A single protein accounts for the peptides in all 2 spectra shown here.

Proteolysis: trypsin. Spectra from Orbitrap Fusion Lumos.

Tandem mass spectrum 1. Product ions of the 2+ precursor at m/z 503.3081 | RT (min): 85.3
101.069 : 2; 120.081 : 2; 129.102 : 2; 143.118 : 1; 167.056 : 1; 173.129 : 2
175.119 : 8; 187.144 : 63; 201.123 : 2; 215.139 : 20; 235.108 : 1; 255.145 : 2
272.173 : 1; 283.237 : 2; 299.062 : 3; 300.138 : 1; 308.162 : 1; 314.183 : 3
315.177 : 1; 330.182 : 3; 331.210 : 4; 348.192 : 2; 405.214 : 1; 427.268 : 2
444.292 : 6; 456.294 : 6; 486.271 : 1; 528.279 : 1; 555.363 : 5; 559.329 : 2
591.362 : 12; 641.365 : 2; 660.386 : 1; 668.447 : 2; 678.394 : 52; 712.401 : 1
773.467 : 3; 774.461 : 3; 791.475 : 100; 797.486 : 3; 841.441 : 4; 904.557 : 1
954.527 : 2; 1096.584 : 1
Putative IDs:
- TIISFIGVR (99%)
Marked peaks: y1 (175.119) | y3 (331.210) | y4 (444.292) | y5 (591.362) | y6 (678.394) | y7 (791.475) | y8 (904.557) | b2 (215.139) | y3-NH3 (314.183) | y4-NH3 (427.268) | y6-H2O (660.386) | y7-H2O (773.467) | a2 (187.144) | internal-IS-CO (173.129) | internal-IS (201.123) | internal-SF (235.108) | internal-ISF-H2O (330.182) | internal-ISF (348.192) | internal-SFIG (405.214) | imm F (120.081)

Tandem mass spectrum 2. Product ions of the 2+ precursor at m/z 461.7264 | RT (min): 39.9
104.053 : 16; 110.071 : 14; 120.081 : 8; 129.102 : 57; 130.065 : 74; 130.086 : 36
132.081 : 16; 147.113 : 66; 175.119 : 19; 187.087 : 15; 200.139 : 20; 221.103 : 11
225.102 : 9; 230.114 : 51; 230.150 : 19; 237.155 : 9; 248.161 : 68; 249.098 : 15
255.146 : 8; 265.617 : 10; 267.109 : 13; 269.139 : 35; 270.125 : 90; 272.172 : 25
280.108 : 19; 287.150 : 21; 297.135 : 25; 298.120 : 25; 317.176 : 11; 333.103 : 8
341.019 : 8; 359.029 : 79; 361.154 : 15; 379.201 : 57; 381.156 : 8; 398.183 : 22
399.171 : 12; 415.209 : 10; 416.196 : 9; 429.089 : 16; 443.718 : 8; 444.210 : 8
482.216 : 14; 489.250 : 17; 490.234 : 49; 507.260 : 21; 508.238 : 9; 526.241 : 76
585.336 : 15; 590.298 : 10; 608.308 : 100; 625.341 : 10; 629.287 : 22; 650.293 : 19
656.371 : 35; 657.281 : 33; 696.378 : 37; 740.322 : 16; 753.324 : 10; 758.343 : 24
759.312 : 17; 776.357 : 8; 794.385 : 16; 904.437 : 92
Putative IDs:
- QWTQMTK (99%)
Marked peaks: y1 (147.113) | y2 (248.161) | y3 (379.201) | y4 (507.260) | y5 (608.308) | y6 (794.385) | b3 (416.196) | y1-H2O (129.102) | y1-NH3 (130.086) | y2-H2O (230.150) | y4-H2O (489.250) | y4-NH3 (490.234) | y5-H2O (590.298) | b2-H2O (297.135) | b2-NH3 (298.120) | b3-H2O (398.183) | b3-NH3 (399.171) | b4-H2O (526.241) | b5-H2O (657.281) | b6-NH3 (759.312) | a2 (287.150) | internal-TQ (230.114) | internal-TQM (361.154) | imm M (104.053)

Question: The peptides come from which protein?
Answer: Carboxylic ester hydrolase (g.39966, A0A1B6F8S3, Cuerna arida).

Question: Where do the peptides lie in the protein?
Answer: TIISFIGVR (47-55), QWTQMTK (512-518).

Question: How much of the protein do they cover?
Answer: Covered residues: 16/560 (3%).